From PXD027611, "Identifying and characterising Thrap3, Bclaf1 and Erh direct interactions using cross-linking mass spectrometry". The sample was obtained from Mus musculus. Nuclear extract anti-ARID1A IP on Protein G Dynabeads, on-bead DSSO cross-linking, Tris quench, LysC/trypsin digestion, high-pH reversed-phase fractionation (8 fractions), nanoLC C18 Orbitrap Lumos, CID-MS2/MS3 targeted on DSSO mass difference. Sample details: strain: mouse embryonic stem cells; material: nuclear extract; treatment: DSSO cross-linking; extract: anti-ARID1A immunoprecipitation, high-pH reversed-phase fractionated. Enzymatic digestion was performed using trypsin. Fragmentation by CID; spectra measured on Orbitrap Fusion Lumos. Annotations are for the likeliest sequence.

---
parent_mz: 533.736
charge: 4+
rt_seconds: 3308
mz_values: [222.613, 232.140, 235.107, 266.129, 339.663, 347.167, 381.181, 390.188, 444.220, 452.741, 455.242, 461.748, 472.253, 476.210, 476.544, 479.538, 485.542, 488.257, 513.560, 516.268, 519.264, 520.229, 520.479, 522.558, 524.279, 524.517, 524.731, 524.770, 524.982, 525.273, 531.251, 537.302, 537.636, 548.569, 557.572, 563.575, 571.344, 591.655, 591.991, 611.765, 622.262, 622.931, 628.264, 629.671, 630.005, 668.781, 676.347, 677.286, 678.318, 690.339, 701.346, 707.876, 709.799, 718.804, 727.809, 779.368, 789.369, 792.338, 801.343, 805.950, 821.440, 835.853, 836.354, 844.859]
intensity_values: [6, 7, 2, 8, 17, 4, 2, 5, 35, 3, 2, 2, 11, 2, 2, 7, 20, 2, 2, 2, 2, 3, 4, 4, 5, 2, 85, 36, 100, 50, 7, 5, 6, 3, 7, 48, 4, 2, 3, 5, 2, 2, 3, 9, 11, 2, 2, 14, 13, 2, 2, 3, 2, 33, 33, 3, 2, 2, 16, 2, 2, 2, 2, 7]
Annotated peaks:
232.140: y2
347.167: y3
444.220: y4
222.613: y4²⁺
531.251: y5
266.129: y5²⁺
678.318: y6
339.663: y6²⁺
779.368: y7
390.188: y7²⁺
611.765: b11²⁺
677.286: b12²⁺
727.809: b13²⁺
485.542: b13³⁺
801.343: b14²⁺
844.859: b15²⁺
563.575: b15³⁺
381.181: y7-H2O²⁺
718.804: b13-H2O²⁺
792.338: b14-H2O²⁺
835.853: b15-H2O²⁺
235.107: FS internal
836.354: b15-H2O²⁺ isotope
Call: EFSGHHGQINDMTFSPDGR (90%)
Chemical formula: C90H130N28O31S; Theoretical neutral mass: 2130.9178 Da; Share of listed intensity explained: 42%; Bonds covered: 7 of 18; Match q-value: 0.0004; Protein: WD repeat domain 36 (Wdr36, Q3TAQ9); Protein's organism: Mus musculus; Neutral mass: 2130.915 Da